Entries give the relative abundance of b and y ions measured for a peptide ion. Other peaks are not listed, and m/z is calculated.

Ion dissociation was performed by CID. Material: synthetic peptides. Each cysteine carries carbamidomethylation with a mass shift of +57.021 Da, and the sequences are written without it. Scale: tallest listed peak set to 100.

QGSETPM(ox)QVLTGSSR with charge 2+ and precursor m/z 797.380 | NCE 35
	262.1510;3.7 = y2
	349.1830;3.7 = y3
	402.1619;3.7 = b4
	406.2045;25.9 = y4
	503.2096;6.2 = b5
	507.2521;44.4 = y5
	546.2793;38.3 = y10 2+
	596.8032;18.5 = y11 2+
	600.2624;1.2 = b6
	620.3362;55.6 = y6
	661.3245;3.7 = y12 2+
	704.8405;6.2 = y13 2+
	719.4046;14.8 = y7
	733.3512;37.0 = y14 2+
	747.2978;12.3 = b7
	847.4632;33.3 = y8
	875.3564;2.5 = b8
	974.4247;9.9 = b9
	994.4986;4.9 = y9
	1087.5088;9.9 = b10
	1091.5514;100.0 = y10
	1188.5565;4.9 = b11
	1192.5990;22.2 = y11
	1245.5780;2.5 = b12
	1321.6416;7.4 = y12
	1332.6100;2.5 = b13
	1408.6737;2.5 = y13

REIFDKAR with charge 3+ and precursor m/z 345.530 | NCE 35
	175.1190;14.6 = y1
	187.6292;30.9 = y3 2+
	245.1426;16.4 = y4 2+
	246.1561;100.0 = y2
	273.6554;5.5 = b4 2+
	286.1510;38.2 = b2
	318.6768;20.0 = y5 2+
	331.1689;7.3 = b5 2+
	374.2510;61.8 = y3
	375.2189;49.1 = y6 2+
	399.2350;98.2 = b3
	430.7349;9.1 = b7 2+
	439.7402;5.5 = y7 2+
	489.2780;72.7 = y4
	546.3035;41.8 = b4
	636.3464;7.3 = y5
	661.3304;47.3 = b5

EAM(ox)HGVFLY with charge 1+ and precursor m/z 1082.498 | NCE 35
	485.1813;5.0 = b4
	542.2028;6.0 = b5
	641.2712;34.0 = b6
	735.3824;19.0 = y6
	788.3396;44.0 = b7
	882.4178;7.0 = y7
	901.4236;100.0 = b8
	953.4550;4.0 = y8

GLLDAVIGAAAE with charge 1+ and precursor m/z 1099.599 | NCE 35
	399.2238;1.0 = b4
	470.2609;2.0 = b5
	531.2773;11.0 = y6
	569.3293;9.0 = b6
	630.3457;2.0 = y7
	682.4134;20.0 = b7
	701.3828;1.0 = y8
	739.4349;7.0 = b8
	810.4720;45.0 = b9
	881.5091;100.0 = b10
	952.5462;98.0 = b11

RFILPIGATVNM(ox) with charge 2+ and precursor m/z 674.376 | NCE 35
	280.0962;35.0 = y2
	304.1768;2.0 = b2
	370.7445;1.0 = b6 2+
	379.1646;8.0 = y3
	399.2552;1.0 = b7 2+
	417.2609;21.0 = b3
	434.7738;1.0 = b8 2+
	480.2122;29.0 = y4
	485.2976;2.0 = b9 2+
	530.3449;100.0 = b4
	534.8318;2.0 = b10 2+
	551.2494;6.0 = y5
	591.8533;10.0 = b11 2+
	608.2708;34.0 = y6
	627.3977;8.0 = b5
	721.3549;3.0 = y7
	740.4818;43.0 = b6
	797.5032;10.0 = b7
	818.4077;97.0 = y8
	868.5403;63.0 = b8
	931.4918;27.0 = y9
	969.5880;25.0 = b9
	1044.5758;2.0 = y10
	1068.6564;76.0 = b10
	1182.6993;14.0 = b11

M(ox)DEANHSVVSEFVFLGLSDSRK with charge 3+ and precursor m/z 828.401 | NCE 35
	357.6292;4.3 = b6 2+
	381.7089;4.3 = y7 2+
	390.2459;21.3 = y3
	392.1122;4.3 = b3
	438.2509;8.5 = y8 2+
	450.6794;4.3 = b8 2+
	463.1493;6.4 = b4
	500.2137;4.3 = b9 2+
	505.2729;4.3 = y4
	511.7851;8.5 = y9 2+
	543.7297;6.4 = b10 2+
	561.3193;4.3 = y10 2+
	577.1923;8.5 = b5
	592.3049;23.4 = y5
	608.2510;17.0 = b11 2+
	634.8535;14.9 = y11 2+
	681.7852;25.5 = b12 2+
	699.3748;19.2 = y12 2+
	705.3890;25.5 = y6
	714.2512;21.3 = b6
	731.3194;19.2 = b13 2+
	742.8908;12.8 = y13 2+
	762.4105;100.0 = y7
	792.4250;19.2 = y14 2+
	801.2832;51.1 = b7
	804.8536;25.5 = b14 2+
	841.9592;4.3 = y15 2+
	861.3956;8.5 = b15 2+
	875.4945;29.8 = y8
	885.4753;14.9 = y16 2+
	889.9064;8.5 = b16 2+
	900.3516;8.5 = b8
	946.4484;4.3 = b17 2+
	954.0047;23.4 = y17 2+
	989.9644;8.5 = b18 2+
	999.4200;21.3 = b9
	1011.0262;14.9 = y18 2+
	1022.5629;38.3 = y9
	1046.5447;25.5 = y19 2+
	1047.4779;10.6 = b19 2+
	1086.4520;4.3 = b10
	1090.9939;8.5 = b20 2+
	1111.0660;10.6 = y20 2+
	1121.6313;14.9 = y10
	1169.0444;23.4 = b21 2+
	1215.4946;8.5 = b11
	1268.6997;6.4 = y11
	1362.5631;4.3 = b12
	1461.6315;6.4 = b13
	1608.6998;2.1 = b14

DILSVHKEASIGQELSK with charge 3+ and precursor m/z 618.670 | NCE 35
	229.1183;13.0 = b2
	234.1448;2.0 = y2
	342.2024;6.0 = b3
	347.2289;3.0 = y3
	387.7214;2.0 = y7 2+
	397.2320;2.0 = b7 2+
	429.2344;3.0 = b4
	431.2375;1.0 = y8 2+
	461.7533;8.0 = b8 2+
	466.7560;1.0 = y9 2+
	476.2715;4.0 = y4
	497.2718;11.0 = b9 2+
	528.3028;3.0 = b5
	531.2773;7.0 = y10 2+
	540.7878;10.0 = b10 2+
	595.3248;11.0 = y11 2+
	597.3299;17.0 = b11 2+
	604.3301;11.0 = y5
	625.8406;1.0 = b12 2+
	661.3515;49.0 = y6
	663.8542;26.0 = y12 2+
	665.3617;9.0 = b6
	689.8699;3.0 = b13 2+
	713.3884;21.0 = y13 2+
	754.3912;8.0 = b14 2+
	756.9045;67.0 = y14 2+
	774.4356;12.0 = y7
	793.4567;2.0 = b7
	810.9332;6.0 = b15 2+
	813.4465;100.0 = y15 2+
	854.4492;5.0 = b16 2+
	861.4677;15.0 = y8
	922.4993;2.0 = b8
	932.5048;5.0 = y9
	993.5364;2.0 = b9
	1061.5474;3.0 = y10
	1080.5684;1.0 = b10
	1189.6423;1.0 = y11

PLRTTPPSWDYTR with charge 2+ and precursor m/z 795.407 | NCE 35
	276.1666;2.0 = y2
	367.2452;9.0 = b3
	439.2299;78.0 = y3
	468.2929;3.0 = b4
	511.2405;2.0 = y8 2+
	518.7823;3.0 = b9 2+
	554.2569;9.0 = y4
	561.7643;1.0 = y9 2+
	569.3406;12.0 = b5
	576.2958;6.0 = b10 2+
	657.8275;1.0 = b11 2+
	666.3933;4.0 = b6
	690.3387;5.0 = y11 2+
	708.3513;3.0 = b12 2+
	740.3362;3.0 = y5
	746.8808;9.0 = y12 2+
	763.4461;14.0 = b7
	827.3682;3.0 = y6
	850.4781;4.0 = b8
	924.4210;8.0 = y7
	1021.4738;59.0 = y8
	1036.5575;5.0 = b9
	1122.5215;15.0 = y9
	1151.5844;100.0 = b10
	1223.5691;28.0 = y10
	1314.6477;4.0 = b11
	1415.6954;5.0 = b12

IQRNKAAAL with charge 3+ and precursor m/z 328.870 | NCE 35
	132.1019;8.0 = y1
	203.1390;1.0 = y2
	242.1499;2.0 = b2
	356.2166;2.0 = b6 2+
	372.2298;4.0 = y7 2+
	391.7352;4.0 = b7 2+
	427.2538;100.0 = b8 2+
	436.2591;12.0 = y8 2+

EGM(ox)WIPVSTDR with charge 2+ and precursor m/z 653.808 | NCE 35
	334.1067;2.0 = b3
	391.1936;1.0 = y3
	478.2256;6.0 = y4
	520.1860;3.0 = b4
	560.7764;3.0 = y9 2+
	589.2872;2.0 = y10 2+
	633.2701;35.0 = b5
	674.3468;100.0 = y6
	787.4308;7.0 = y7
	829.3913;2.0 = b7
	973.5101;6.0 = y8